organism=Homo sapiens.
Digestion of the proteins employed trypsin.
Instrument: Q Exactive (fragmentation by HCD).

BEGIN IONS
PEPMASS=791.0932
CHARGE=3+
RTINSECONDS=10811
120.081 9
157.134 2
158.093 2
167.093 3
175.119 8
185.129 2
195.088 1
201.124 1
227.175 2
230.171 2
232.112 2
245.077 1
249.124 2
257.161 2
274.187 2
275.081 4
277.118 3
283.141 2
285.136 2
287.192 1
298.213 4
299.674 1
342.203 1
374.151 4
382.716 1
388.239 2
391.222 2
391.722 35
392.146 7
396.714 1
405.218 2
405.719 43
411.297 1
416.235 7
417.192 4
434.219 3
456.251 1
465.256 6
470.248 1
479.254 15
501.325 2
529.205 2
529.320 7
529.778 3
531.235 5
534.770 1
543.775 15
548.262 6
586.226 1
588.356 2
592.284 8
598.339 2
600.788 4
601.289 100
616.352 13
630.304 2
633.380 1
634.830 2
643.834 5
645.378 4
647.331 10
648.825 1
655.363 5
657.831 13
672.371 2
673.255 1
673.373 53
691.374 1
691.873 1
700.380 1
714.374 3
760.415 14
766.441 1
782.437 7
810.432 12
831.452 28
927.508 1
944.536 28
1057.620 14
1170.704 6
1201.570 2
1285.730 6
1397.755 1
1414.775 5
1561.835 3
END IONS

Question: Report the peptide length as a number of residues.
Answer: Peptide length = 19 residues.

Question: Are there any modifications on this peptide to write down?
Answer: Yes, list a TMT 6/10/11-plex tag on the N-terminus and carbamidomethylation on C17.

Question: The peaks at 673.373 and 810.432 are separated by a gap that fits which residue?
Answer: Subtraction gives 137.059, which matches the residue mass of histidine (H) (137.059).

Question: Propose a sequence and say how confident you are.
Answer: (tmt)-GELSGHFEDLLLAIVNC(cam)VR - confident, 99%

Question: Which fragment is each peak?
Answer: b_9++ at 601.289 | b_5 at 673.373 | b_6++ at 405.719 | y_8 at 944.536 | y_7 at 831.452 | b_8++ at 543.775 | b_7++ at 479.254 | y_6 at 760.415 | y_9 at 1057.620 | b_4 at 616.352 | b_10++ at 657.831 | b_6 at 810.432 | y_5 at 647.331 | imm F at 120.081 | b_9-H2O++ at 592.284 | y_1 at 175.119 | b_2 at 416.235 | a_6 at 782.437 | internal FED at 392.146 | b_3 at 529.320 | y_10 at 1170.704 | y_11 at 1285.730 | y_4 at 548.262 | b_5-H2O at 655.363 | y_4-NH3 at 531.235 | y_12 at 1414.775 | a_5 at 645.378 | internal VNC(cam) at 374.151 | y_3-NH3 at 417.192 | internal NC(cam) at 275.081 | internal LLA at 298.213 | internal GH-CO at 167.093 | b_11++ at 714.374 | internal FE at 277.118 | y_3 at 434.219 | y_13 at 1561.835 | internal HFED at 529.205 | internal LA at 185.129 | y_5-NH3 at 630.304 | a_2 at 388.239 | a_4 at 588.356 | whole tag at 230.171 | internal LL at 227.175 | y_2 at 274.187 | internal FE-CO at 249.124 | b_9 at 1201.570 | b_4-H2O at 598.339 | y_2-NH3 at 257.161 | internal HF at 285.136 | a_3 at 501.325 | internal LA-CO at 157.134 | y_1-NH3 at 158.093 | b_8-H2O++ at 534.770 | internal LLLA at 411.297 | b_1 at 287.192 | b_10-H2O++ at 648.825 | y_12-NH3 at 1397.755 | internal GH at 195.088 | b_6-H2O++ at 396.714 | y_8-NH3 at 927.508 | internal ED at 245.077 | internal DLL at 342.203 | b_7-H2O++ at 470.248 | internal LS at 201.124

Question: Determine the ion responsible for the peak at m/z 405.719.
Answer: You are looking at b_6++ at m/z 405.719, which corresponds to the first 6 residues (GELSGH), charge 2+.